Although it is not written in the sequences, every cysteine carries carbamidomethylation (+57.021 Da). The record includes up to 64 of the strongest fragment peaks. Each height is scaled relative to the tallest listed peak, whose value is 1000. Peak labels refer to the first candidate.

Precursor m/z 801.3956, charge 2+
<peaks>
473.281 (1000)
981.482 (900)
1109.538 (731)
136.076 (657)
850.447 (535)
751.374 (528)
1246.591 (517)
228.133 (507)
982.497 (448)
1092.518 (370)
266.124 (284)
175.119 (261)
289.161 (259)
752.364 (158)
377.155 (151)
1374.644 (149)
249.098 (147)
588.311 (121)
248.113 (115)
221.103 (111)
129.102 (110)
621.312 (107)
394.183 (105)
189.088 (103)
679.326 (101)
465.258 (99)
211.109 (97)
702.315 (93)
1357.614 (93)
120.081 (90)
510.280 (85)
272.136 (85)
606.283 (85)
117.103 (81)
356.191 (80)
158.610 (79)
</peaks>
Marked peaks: 175.12 y1 +R, 289.16 y3 +GG, 473.28 y5 +AL, 588.31 y6 +D, 751.37 y7 +Y, 850.45 y8 +V, 981.48 y9 +M, 1109.54 y10 +Q, 1246.59 y11 +H, 1374.64 y12 +Q, 228.13 b2 +VQ, 356.19 b3 +Q, 621.31 b5 +HQ, 272.14 y3-NH3, 1092.52 y10-NH3, 1357.61 y12-NH3, 679.33 y12-NH3++, 211.11 b2-NH3, 266.12 internal-QH, 394.18 internal-QQH, 136.08 imm. Y
Sequences that fit: {"VQQHQMVYDALGGR": "99%"}
PTMs: none
Formula: C68H108N22O21S
Monoisotopic mass: 1600.7780 Da
Precursor error: -0.9 ppm
Explained intensity: 79%
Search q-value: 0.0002

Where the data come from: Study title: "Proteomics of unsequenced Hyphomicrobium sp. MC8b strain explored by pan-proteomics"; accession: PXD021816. The sample derives from Hyphomicrobium sp. MC8b. Sample conditions: strain: MC8b; material: cells; medium: mineral minimal medium; time: exponential phase; genome: PRJEB40967. Proteolysis: trypsin. Instrument = Q Exactive HF.